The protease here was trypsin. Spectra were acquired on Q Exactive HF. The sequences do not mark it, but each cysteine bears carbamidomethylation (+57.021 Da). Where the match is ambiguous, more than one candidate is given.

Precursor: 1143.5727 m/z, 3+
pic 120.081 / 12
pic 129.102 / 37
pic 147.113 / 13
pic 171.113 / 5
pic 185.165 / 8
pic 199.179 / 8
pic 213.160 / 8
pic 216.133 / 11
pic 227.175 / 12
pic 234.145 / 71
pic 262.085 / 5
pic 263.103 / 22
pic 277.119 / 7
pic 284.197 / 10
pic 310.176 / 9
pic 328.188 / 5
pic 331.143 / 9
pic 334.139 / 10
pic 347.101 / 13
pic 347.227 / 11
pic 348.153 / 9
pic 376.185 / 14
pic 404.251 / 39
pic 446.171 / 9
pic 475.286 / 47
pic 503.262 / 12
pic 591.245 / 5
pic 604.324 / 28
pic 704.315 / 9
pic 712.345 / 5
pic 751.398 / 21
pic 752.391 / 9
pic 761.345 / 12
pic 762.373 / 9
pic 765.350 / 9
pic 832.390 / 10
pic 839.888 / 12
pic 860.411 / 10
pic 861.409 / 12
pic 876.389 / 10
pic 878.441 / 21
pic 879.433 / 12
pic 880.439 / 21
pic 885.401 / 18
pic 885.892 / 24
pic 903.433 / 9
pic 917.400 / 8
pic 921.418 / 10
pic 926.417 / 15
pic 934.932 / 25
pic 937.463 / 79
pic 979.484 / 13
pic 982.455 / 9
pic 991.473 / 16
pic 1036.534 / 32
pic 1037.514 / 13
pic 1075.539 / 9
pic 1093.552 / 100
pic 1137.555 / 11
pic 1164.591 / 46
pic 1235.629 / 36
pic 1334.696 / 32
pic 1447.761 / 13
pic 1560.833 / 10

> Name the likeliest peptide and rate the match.
DFIKNM[Oxidation]ITGTSQADCAVLIVAAGVGEFEAGISK (prob. 0.99)

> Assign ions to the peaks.
120.081 immonium F | 129.102 y1-H2O | 147.113 y1 | 171.113 AV internal | 185.165 VL-CO internal | 199.179 LI-CO internal | 213.160 VL internal | 216.133 y2-H2O | 227.175 LI internal | 234.145 y2 | 262.085 NM[Oxidation] internal | 263.103 b2 | 277.119 EF internal | 284.197 AVL internal | 331.143 CAV internal | 334.139 GEF internal | 347.101 ADC internal | 347.227 y3 | 348.153 FEA internal | 376.185 b3 | 404.251 y4 | 446.171 DCAV internal | 475.286 y5 | 503.262 IKNM[Oxidation] internal | 604.324 y6 | 712.345 b13²⁺ | 751.398 y7 | 761.345 b14-NH3²⁺ | 765.350 b6 | 861.409 b7-NH3 | 876.389 b16-H2O²⁺ | 878.441 b7 | 880.439 y8 | 885.401 b16²⁺ | 926.417 b17-NH3²⁺ | 934.932 b17²⁺ | 937.463 y9 | 979.484 b8 | 982.455 b18-H2O²⁺ | 991.473 b18²⁺ | 1036.534 y10 | 1075.539 y11-H2O | 1093.552 y11 | 1137.555 b10 | 1164.591 y12 | 1235.629 y13 | 1334.696 y14 | 1447.761 y15

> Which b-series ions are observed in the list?
b2, b3, b6, b7, b8, b10, b13, b16, b17 and b18.

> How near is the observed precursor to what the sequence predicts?
Theory gives m/z 1143.5741; the error is then -1.2 ppm.

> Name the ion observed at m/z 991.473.
At m/z 991.473: b18²⁺, corresponding to the first 18 residues (DFIKNMITGTSQADCAVL), charge 2+.

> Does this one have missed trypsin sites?
Yes: after K4 (1 in all).